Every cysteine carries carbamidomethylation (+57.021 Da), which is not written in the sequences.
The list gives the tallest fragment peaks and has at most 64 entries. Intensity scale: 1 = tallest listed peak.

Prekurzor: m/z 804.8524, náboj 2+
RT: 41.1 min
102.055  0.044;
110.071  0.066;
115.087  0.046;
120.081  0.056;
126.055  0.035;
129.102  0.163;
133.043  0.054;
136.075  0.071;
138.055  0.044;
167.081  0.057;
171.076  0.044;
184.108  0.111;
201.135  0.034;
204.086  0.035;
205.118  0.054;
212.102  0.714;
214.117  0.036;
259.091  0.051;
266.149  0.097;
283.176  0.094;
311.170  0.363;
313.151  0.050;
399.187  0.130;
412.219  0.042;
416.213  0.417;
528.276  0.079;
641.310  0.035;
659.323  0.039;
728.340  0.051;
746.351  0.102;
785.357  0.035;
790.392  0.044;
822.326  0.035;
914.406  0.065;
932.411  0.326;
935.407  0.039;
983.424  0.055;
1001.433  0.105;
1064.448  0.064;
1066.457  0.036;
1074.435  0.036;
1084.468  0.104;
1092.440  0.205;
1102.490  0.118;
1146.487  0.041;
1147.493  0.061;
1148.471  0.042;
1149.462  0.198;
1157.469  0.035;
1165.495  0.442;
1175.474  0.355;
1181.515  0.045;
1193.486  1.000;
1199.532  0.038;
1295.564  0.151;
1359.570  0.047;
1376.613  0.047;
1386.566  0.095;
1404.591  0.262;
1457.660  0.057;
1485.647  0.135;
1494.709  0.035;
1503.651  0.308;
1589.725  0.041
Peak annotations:
205.118 y2 +VS
416.213 y4 +PN
259.091 b2 +EE
528.276 b4 +IR
659.323 b5 +M
746.351 b6 +S
932.411 b8 +GE
1092.440 b9 +C
1193.486 b10 +T
1404.591 b12 +PN
1503.651 b13 +V
399.187 y4-NH3
641.310 b5-H2O
728.340 b6-H2O
785.357 b7-H2O
914.406 b8-H2O
1074.435 b9-H2O
1175.474 b10-H2O
1386.566 b12-H2O
1485.647 b13-H2O
102.055 a1
1064.448 a9
1165.495 a10
184.108 internal PN-CO
212.102 internal PN
214.117 internal NV
311.170 internal PNV
313.151 internal TPN
412.219 internal TPNV
133.043 imm(C(cam))
Match: EEIRMSGECTPNVS, probability 99%
Mods: only the fixed ones
From protein: Keratin, type II cytoskeletal 1 (Krt1, P04104)
Residues: 497-510
Organism: Mus musculus
Observed mass: 1607.690 Da

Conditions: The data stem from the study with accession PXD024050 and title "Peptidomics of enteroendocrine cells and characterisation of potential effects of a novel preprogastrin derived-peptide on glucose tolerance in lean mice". The sample under study is from Mus musculus. The spectra come from peptides that were not subjected to protease digestion. Acquired on Q Exactive.